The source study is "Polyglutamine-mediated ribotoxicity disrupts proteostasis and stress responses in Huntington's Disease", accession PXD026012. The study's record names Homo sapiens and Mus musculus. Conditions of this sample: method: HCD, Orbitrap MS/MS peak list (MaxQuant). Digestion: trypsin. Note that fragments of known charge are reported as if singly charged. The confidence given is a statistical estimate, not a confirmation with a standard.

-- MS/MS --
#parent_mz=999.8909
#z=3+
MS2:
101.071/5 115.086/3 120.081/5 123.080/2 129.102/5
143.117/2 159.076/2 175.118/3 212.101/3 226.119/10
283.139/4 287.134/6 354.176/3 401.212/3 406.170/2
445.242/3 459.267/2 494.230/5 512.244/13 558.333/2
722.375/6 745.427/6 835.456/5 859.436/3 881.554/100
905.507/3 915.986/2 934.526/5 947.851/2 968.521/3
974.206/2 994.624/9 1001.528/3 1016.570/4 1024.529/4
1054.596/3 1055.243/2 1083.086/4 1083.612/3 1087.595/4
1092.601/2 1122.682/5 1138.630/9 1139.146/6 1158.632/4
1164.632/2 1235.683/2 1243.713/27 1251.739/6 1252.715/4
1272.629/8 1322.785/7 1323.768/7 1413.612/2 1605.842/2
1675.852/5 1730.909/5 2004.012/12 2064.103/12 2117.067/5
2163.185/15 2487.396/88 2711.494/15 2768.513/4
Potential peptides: no reliable match